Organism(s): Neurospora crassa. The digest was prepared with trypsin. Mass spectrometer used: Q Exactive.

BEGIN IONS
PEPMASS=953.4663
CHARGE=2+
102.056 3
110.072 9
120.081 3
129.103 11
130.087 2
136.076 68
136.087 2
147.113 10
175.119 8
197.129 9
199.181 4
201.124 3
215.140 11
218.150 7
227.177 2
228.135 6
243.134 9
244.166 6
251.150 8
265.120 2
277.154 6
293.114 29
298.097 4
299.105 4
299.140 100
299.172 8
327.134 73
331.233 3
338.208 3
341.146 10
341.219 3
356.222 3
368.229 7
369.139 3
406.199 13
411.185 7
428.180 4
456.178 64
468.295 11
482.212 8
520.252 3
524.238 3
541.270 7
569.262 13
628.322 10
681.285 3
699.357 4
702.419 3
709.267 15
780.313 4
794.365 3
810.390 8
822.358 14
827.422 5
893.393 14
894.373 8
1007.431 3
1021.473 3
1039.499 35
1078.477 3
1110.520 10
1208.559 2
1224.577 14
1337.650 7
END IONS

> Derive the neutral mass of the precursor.
The calculation (m/z − 1.00728) × 2 returns 1904.918 Da.

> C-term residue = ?
It is lysine (K).

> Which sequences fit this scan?
YYEILNAPDQAC[Carbamidomethyl]HLAK
ID confidence: 99%

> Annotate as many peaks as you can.
a2 299.140
b2 327.134
imm. Y 136.076
b3 456.178
y9 1039.499
int(YE) 293.114
y11 1224.577
int(YEI) 406.199
b4 569.262
y4 468.295
y1-H2O 129.103
int(EI-CO) 215.140
y5 628.322
y10 1110.520
int(PDQ) 341.146
y1 147.113
imm. H 110.072
int(EI) 243.134
int(LNA) 299.172
y7-NH3 810.390
int(HL) 251.150
y2 218.150
y12 1337.650
int(LN) 228.135
y7 827.422
a3 428.180
int(IL-CO) 199.181
int(C[Carbamidomethyl]H) 298.097
y6 699.357
imm. E 102.056
y2-NH3 201.124
y9^2 520.252
y3 331.233
y9-H2O 1021.473
int(ILN) 341.219
int(IL) 227.177
y1-NH3 130.087
int(YE-CO) 265.120

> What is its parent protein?
14-3-3 family protein 7 (nfh-2, Q7RVK6), residues 180 to 195.